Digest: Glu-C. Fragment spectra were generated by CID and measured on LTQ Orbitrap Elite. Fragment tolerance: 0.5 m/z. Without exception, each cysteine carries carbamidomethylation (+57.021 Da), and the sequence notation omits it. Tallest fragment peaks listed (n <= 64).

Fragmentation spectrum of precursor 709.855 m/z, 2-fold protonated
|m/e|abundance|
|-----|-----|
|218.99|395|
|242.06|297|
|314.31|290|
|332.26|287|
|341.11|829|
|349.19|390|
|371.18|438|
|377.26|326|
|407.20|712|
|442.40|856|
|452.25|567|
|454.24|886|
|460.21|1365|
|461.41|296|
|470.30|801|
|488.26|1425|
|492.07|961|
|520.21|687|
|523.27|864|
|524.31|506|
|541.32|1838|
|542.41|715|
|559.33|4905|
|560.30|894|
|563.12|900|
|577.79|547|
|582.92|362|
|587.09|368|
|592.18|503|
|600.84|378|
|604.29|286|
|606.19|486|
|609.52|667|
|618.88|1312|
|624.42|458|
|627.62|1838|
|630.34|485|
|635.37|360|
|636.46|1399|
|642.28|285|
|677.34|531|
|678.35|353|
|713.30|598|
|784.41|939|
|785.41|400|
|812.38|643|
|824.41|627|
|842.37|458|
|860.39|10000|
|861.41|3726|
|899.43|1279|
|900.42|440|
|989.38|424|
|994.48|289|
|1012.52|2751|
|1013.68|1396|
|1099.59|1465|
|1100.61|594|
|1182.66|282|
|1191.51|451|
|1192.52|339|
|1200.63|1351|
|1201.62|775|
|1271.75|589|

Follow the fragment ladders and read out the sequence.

In neutral form, the 2+ precursor at m/z 709.855 has a mass of 1417.695 Da.

From a start of water plus a proton (19.018), the y ions read from the C-terminal end:
y2 218.99: +199.97 = perhaps A + E, or L/I + S, or T + V (order unknown)
y4 407.20: +188.21 = perhaps G + M, or S + T (order unknown)
y5 520.21: +113.01 = L/I
y6 635.37: +115.16 = D
y8 860.39: +225.02 = perhaps K/Q + P (order unknown)
y9 989.38: +128.99 = E
y11 1191.51: +202.13 = perhaps A + M, or D + S, or T + T (order unknown)
Gap between the last y ion and the whole peptide (MH+): 227.19 = perhaps A + R, or K/Q + V, or L/I + N (order unknown)

From a start of one proton (1.007), the b ions read from the N-terminal end:
b(n) 559.33: +558.32 = a gap (residues unknown)
b(n) 784.41: +225.08 = perhaps K/Q + P (order unknown)
b(n) 899.43: +115.02 = D
b(n) 1012.52: +113.09 = L/I
b(n) 1099.59: +87.07 = S
b(n) 1200.63: +101.04 = T
b(n) 1271.75: +71.12 = A
Delta (MH+ - H2O - last b): 128.94 = E

Result: [227.19][202.13]E[225.08]DLSTAE, incomplete where a mass is shown. Mass does not tell L from I, so L stands for either.

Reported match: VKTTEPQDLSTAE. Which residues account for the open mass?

Gap 227.19 -> VK (227.163)
Gap 202.13 -> TT (202.095)
Gap 225.08 -> PQ (225.111)
The peptide's calculated mass is 1417.694 Da.

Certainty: very strong, 99%
Fragment ions: 218.99 y2 +AE, 407.20 y4 +ST, 520.21 y5 +L, 635.37 y6 +D, 860.39 y8 +PQ, 989.38 y9 +E, 1191.51 y11 +TT, 559.33 b5, 784.41 b7 +PQ, 899.43 b8 +D, 1012.52 b9 +L, 1099.59 b10 +S, 1200.63 b11 +T, 1271.75 b12 +A, 636.46 b12(2+), 842.37 y8-H2O, 541.32 b5-H2O, 994.48 b9-H2O, 1182.66 b11-H2O, 560.30 b5 isotope, 785.41 b7 isotope, 861.41 y8 isotope, 900.42 b8 isotope, 1013.68 b9 isotope, 1100.61 b10 isotope, 1192.52 y11 isotope, 1201.62 b11 isotope